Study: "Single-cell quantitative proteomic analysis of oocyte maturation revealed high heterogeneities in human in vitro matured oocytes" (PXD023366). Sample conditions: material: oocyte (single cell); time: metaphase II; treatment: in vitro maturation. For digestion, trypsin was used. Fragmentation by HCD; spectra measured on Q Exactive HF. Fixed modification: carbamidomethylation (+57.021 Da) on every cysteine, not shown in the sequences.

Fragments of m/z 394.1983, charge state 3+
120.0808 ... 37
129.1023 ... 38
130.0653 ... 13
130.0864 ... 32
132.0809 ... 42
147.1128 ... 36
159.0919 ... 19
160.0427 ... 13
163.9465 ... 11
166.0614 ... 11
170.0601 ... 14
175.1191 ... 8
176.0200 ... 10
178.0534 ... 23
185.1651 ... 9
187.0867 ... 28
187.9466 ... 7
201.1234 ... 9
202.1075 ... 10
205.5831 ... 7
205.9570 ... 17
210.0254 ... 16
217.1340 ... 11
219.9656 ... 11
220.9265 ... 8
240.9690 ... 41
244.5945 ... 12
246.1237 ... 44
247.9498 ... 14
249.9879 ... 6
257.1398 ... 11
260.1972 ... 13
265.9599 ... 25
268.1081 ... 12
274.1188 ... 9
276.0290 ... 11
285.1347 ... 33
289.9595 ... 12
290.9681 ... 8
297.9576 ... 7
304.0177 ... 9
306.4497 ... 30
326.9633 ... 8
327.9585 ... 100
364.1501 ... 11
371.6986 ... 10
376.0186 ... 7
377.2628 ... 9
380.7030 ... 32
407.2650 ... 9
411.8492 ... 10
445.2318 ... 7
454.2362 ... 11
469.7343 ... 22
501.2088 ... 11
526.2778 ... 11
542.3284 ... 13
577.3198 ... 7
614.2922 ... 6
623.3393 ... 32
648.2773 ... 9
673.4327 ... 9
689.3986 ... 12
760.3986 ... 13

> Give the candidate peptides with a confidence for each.
SWFHSEFLK (prob. 0.99)

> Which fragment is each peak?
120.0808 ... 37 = imm(F)
129.1023 ... 38 = y1-H2O
130.0653 ... 13 = ?
130.0864 ... 32 = y1-NH3
132.0809 ... 42 = ?
147.1128 ... 36 = y1
159.0919 ... 19 = imm(W)
160.0427 ... 13 = ?
163.9465 ... 11 = ?
166.0614 ... 11 = ?
170.0601 ... 14 = ?
175.1191 ... 8 = ?
176.0200 ... 10 = ?
178.0534 ... 23 = ?
185.1651 ... 9 = ?
187.0867 ... 28 = ?
187.9466 ... 7 = ?
201.1234 ... 9 = ?
202.1075 ... 10 = ?
205.5831 ... 7 = ?
205.9570 ... 17 = ?
210.0254 ... 16 = ?
217.1340 ... 11 = ?
219.9656 ... 11 = ?
220.9265 ... 8 = ?
240.9690 ... 41 = ?
244.5945 ... 12 = ?
246.1237 ... 44 = a2
247.9498 ... 14 = ?
249.9879 ... 6 = ?
257.1398 ... 11 = ?
260.1972 ... 13 = y2
265.9599 ... 25 = ?
268.1081 ... 12 = ?
274.1188 ... 9 = b2
276.0290 ... 11 = ?
285.1347 ... 33 = ?
289.9595 ... 12 = ?
290.9681 ... 8 = ?
297.9576 ... 7 = ?
304.0177 ... 9 = ?
306.4497 ... 30 = ?
326.9633 ... 8 = ?
327.9585 ... 100 = ?
364.1501 ... 11 = int. SEF
371.6986 ... 10 = y6-H2O++
376.0186 ... 7 = ?
377.2628 ... 9 = ?
380.7030 ... 32 = y6++
407.2650 ... 9 = y3
411.8492 ... 10 = ?
445.2318 ... 7 = y7-H2O++
454.2362 ... 11 = y7++
469.7343 ... 22 = ?
501.2088 ... 11 = int. FHSE
526.2778 ... 11 = ?
542.3284 ... 13 = ?
577.3198 ... 7 = ?
614.2922 ... 6 = ?
623.3393 ... 32 = y5
648.2773 ... 9 = ?
673.4327 ... 9 = ?
689.3986 ... 12 = ?
760.3986 ... 13 = y6

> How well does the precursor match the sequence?
Theory gives m/z 394.1977; the error is then +1.5 ppm.

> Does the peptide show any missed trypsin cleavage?
It has none.

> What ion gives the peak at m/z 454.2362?
m/z 454.2362 is labelled y7++, which refers to the last 7 residues (FHSEFLK), charge 2+.